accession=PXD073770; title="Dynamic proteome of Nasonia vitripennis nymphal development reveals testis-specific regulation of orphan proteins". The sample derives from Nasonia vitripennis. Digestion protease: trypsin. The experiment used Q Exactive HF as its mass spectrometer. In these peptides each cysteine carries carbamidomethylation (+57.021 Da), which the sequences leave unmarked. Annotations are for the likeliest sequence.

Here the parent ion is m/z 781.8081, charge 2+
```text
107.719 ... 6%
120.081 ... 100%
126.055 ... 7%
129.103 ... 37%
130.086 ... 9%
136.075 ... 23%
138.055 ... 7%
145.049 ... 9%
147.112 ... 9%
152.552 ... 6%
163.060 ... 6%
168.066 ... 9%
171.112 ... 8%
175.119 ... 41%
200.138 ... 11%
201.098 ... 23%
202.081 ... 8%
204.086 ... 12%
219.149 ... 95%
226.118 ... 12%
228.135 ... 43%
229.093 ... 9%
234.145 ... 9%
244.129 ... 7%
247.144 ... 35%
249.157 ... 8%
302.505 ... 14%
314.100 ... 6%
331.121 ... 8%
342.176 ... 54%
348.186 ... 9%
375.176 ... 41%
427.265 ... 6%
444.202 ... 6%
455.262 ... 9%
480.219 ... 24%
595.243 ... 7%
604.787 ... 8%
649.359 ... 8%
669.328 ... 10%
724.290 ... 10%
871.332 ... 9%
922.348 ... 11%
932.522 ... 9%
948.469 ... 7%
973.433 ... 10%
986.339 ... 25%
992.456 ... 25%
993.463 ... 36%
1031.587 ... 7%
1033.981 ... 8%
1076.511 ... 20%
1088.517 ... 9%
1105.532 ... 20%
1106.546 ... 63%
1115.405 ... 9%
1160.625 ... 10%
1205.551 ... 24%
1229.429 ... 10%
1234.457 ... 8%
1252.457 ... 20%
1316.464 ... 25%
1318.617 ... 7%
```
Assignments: 175.12 is y1 +R | 480.22 is y3 +SW[Dioxidation] | 595.24 is y4 +D | 724.29 is y5 +E | 871.33 is y6 +M[Oxidation] | 986.34 is y7 +D | 1115.41 is y8 +E | 1229.43 is y9 +N | 1316.46 is y10 +S | 247.14 is b2 +VF | 375.18 is y2-H2O | 922.35 is y7-CH4SO | 219.15 is a2 | 120.08 is immonium F
Leading candidate: VFSNEDM[Oxidation]EDSW[Dioxidation]R
Estimated confidence: 0.90
Alternatives: none in contention
Chemical formula: C64H91N17O27S
Theoretical neutral mass: 1561.5991 Da
Explained intensity: 39%
Bonds covered: 9 of 11
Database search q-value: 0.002
From protein: TOG domain-containing protein (100114314, A0A7M7G908)
Position in protein: 263-274
Precursor neutral mass: 1561.602 Da
Residues whose order the peaks leave open: V1-F2, S10-W11